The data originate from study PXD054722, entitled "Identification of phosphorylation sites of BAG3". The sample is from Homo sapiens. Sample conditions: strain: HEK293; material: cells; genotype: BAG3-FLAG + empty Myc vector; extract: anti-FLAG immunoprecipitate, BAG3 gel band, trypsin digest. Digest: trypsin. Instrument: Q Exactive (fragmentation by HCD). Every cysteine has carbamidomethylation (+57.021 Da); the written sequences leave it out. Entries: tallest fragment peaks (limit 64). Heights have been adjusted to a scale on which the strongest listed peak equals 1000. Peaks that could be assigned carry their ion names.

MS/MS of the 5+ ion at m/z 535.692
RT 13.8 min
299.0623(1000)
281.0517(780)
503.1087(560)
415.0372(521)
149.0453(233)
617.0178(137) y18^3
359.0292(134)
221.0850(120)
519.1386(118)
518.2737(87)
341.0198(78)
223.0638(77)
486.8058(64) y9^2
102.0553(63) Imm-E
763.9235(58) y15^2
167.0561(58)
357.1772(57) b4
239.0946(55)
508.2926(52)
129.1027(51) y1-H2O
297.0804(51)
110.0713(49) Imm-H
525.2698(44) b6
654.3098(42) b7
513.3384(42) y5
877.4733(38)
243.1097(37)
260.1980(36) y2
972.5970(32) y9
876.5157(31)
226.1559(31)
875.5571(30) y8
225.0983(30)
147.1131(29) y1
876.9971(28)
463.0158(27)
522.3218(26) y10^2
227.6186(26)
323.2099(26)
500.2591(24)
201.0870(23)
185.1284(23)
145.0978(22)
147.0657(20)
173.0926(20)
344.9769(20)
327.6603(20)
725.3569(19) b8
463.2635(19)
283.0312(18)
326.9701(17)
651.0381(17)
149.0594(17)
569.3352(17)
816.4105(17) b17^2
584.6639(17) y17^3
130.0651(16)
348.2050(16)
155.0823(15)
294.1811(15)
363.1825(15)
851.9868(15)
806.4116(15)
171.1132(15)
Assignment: PSTAPAEATPPKPGEAEAPPKHPGVLK
Confidence: 90%
Close rivals: none close
Mods: none
Chemical formula: C120H192N32O37
Monoisotopic mass: 2673.4126 Da
Bonds covered: 13 of 26
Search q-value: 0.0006
Protein's organism: Homo sapiens
Cleavage: one end was not made by the enzyme
Residues the ladder does not order: P1-A4, P5-A6, P11-K12, P13-E17, P20-H22, P23-V25